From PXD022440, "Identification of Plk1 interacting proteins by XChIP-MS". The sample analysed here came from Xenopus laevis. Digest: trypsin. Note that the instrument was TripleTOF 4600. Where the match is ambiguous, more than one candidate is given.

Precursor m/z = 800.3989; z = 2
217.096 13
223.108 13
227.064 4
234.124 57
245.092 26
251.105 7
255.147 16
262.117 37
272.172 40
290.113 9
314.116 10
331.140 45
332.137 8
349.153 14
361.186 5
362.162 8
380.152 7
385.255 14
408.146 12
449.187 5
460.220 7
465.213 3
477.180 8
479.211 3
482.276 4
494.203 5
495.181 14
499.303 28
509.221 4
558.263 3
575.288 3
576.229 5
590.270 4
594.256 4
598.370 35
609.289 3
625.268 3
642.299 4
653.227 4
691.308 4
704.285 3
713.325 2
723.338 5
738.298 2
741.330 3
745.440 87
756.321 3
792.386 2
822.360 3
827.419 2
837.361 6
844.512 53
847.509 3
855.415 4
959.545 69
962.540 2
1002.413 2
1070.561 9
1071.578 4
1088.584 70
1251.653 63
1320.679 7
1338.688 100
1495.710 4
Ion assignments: 223.108 [internal-SY-28], 234.124 [a_2], 245.092 [b_2-17], 251.105 [internal-SY], 255.147 [y_2-17], 262.117 [b_2], 272.172 [y_2], 331.140 [b_3-18], 349.153 [b_3], 385.255 [y_3], 408.146 [internal-YED], 482.276 [y_4-17], 494.203 [b_4-18], 495.181 [b_4-17], 499.303 [y_4], 598.370 [y_5], 745.440 [y_6], 837.361 [b_7-18], 844.512 [y_7], 959.545 [y_8], 1002.413 [b_8], 1070.561 [y_9-18], 1088.584 [y_9], 1251.653 [y_10], 1320.679 [y_11-18], 1338.688 [y_11]
Leading candidate: NFSYEDVFVNIPR - near certain, 99%
Modified residues: none | Elemental formula: C74H106N18O22 | Cleavages seen: 10 of 12 | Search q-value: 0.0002 | Precursor neutral mass: 1598.783 Da | Residues the ladder does not order: N1-F2, P12-R13